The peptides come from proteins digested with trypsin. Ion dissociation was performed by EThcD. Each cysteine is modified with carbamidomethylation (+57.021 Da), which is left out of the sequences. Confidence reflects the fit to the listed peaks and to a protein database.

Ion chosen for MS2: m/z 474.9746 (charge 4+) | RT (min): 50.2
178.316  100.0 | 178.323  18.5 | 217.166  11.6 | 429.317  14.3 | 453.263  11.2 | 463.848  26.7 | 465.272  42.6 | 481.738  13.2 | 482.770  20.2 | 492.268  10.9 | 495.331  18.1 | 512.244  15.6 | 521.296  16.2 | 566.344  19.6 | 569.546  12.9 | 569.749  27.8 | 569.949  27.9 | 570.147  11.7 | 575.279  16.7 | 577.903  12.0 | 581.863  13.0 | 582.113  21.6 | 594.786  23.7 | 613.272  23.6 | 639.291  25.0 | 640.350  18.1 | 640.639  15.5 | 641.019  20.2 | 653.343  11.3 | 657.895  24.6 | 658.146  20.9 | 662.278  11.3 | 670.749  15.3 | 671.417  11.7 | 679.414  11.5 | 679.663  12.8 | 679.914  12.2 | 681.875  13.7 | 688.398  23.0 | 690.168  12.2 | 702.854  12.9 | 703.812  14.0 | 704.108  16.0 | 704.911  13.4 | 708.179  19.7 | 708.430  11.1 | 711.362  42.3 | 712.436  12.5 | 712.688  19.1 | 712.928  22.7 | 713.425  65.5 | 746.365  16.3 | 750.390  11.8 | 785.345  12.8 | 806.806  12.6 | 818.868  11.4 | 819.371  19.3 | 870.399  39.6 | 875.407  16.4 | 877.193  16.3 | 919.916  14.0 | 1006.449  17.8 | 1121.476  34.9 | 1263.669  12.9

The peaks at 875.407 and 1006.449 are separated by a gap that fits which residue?
gap=131.042; residue=methionine (M); residue mass=131.040

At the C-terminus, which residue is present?
Arginine, written R.

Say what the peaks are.
c14++ = 870.399, c9 = 1121.476, c10++ = 639.291, z13++ isotope = 819.371, c8 = 1006.449, c7 = 875.407, c6 = 746.365, z8++ = 512.244, c11++ = 703.812, c12++ = 785.345, z13++ = 818.868, z4 = 492.268

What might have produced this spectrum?
- LMHPSYEMDREYAVR (high)

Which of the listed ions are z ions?
z4, z8 and z13.

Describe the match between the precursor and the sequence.
The deviation from the calculated m/z of 474.9737 is +1.8 ppm.

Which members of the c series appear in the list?
c6, c7, c8, c9, c10, c11, c12 and c14.

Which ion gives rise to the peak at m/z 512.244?
The ion z8++ gives the peak at m/z 512.244; it corresponds to the last 8 residues (MDREYAVR), charge 2+.